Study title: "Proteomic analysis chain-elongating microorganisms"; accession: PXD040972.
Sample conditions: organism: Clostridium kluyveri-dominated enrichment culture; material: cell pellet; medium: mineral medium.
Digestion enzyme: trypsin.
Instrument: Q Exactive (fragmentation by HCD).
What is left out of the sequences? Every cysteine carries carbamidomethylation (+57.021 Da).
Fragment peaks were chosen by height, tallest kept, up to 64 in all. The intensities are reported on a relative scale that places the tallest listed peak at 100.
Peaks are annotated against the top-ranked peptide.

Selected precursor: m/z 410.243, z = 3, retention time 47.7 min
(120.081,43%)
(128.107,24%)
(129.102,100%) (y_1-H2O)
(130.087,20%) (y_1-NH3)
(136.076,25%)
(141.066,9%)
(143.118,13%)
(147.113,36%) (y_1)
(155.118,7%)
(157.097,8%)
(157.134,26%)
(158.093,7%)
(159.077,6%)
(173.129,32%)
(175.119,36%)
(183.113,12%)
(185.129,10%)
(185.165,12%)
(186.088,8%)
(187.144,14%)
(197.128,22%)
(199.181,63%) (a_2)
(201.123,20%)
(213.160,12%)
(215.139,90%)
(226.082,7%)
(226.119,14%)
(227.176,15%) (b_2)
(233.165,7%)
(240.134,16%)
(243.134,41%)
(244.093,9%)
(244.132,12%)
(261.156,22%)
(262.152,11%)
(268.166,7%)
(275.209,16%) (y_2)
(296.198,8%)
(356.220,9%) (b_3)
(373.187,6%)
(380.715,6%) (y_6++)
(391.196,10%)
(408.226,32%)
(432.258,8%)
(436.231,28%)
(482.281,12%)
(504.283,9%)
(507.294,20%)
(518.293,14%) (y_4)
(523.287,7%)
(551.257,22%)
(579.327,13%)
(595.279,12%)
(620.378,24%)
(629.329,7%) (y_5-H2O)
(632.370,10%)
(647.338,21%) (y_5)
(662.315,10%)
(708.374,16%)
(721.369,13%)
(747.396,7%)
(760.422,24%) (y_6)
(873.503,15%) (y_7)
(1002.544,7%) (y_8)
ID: IIELLENEKK
Certainty: 0.99
Modifications: none
Formula: C55H97N13O18
Theoretical neutral mass: 1227.7075 Da
Explained intensity: 29%
Order taken from the database: N7-E8